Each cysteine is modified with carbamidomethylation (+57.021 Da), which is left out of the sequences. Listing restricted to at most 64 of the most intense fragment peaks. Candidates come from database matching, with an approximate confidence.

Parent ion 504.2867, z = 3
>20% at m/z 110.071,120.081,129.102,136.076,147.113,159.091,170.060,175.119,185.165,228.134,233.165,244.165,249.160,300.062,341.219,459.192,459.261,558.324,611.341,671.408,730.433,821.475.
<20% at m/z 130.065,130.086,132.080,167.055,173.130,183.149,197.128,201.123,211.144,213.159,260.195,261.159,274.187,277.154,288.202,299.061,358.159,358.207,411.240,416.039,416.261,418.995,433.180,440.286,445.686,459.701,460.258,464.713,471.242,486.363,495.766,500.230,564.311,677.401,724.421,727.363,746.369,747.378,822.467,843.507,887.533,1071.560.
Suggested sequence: VQIVGDDLLVTNPK, probability 0.99
PTMs: none; Monoisotopic mass: 1509.8403 Da; Intensity explained: 24%; Bond coverage: 9 of 13; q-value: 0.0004; Neutral mass: 1509.838 Da
Labelled peaks: 129.102 is y1-H2O; 130.086 is y1-NH3; 147.113 is y1; 228.134 is b2; 244.165 is y2; 341.219 is b3; 358.207 is y3; 440.286 is b4; 558.324 is y5; 671.408 is y6; 727.363 is b7; 1071.560 is y10

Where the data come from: The enzyme used for digestion was trypsin. MS instrument: Q Exactive HF.